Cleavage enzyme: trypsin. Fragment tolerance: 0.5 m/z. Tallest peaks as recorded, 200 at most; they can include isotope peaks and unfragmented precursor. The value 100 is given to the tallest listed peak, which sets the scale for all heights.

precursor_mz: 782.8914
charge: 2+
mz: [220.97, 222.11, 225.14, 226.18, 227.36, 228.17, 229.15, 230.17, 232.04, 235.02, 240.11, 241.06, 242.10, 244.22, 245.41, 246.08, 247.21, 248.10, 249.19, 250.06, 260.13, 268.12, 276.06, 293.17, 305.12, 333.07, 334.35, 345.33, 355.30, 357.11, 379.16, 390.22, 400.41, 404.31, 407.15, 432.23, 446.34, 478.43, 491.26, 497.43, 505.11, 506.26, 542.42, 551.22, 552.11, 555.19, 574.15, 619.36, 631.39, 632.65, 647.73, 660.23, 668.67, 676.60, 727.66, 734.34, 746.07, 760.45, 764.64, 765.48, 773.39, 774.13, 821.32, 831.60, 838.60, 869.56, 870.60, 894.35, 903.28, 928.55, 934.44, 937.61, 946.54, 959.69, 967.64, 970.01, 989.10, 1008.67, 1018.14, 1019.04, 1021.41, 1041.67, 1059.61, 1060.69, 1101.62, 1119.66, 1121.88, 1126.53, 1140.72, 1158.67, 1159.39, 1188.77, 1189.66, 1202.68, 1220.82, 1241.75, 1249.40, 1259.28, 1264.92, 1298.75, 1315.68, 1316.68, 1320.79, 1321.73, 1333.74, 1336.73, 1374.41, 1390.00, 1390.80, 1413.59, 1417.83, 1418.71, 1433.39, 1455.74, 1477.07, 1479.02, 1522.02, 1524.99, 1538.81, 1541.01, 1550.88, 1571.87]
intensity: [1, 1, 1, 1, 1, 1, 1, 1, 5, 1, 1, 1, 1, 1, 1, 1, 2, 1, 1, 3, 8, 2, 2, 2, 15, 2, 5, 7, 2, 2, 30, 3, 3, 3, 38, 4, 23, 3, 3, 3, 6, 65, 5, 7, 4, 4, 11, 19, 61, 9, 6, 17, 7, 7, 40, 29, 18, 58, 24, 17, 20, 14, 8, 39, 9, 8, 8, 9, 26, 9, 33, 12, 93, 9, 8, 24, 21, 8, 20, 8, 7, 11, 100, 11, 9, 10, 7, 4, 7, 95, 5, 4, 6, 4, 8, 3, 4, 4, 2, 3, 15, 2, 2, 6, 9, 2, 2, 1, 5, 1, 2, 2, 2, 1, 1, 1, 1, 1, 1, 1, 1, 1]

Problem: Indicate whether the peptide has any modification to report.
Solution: Yes, report carbamidomethylation on the N-terminus.

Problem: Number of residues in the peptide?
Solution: Peptide length = 13 residues.

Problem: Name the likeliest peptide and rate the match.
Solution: (+57.02)-WYVIDAEGQTLGR
Certainty: 0.90

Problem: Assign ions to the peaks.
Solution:
- y10, 1059.61
- y11, 1158.67
- y9, 946.54
- b3, 506.26
- y6, 631.39
- y7, 760.45
- y8, 831.60
- b2, 407.15
- b7, 934.44
- a2, 379.16
- b5, 734.34
- y4, 446.34
- b4, 619.36
- b11-H2O, 1315.68
- precursor-H2O 2+, 774.13
- y10-H2O, 1041.67
- y10 isotope, 1060.69
- b9, 1119.66
- b11, 1333.74
- b9-H2O, 1101.62
- y9-H2O, 928.55
- y3, 345.33
- y11-H2O, 1140.72
- y12, 1321.73
- y2, 232.04
- b12, 1390.80
- b10-H2O, 1202.68
- a3, 478.43
- b2-NH3, 390.22

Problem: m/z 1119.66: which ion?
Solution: It is b9 at m/z 1119.66: the first 9 residues (WYVIDAEGQ), charge 1+.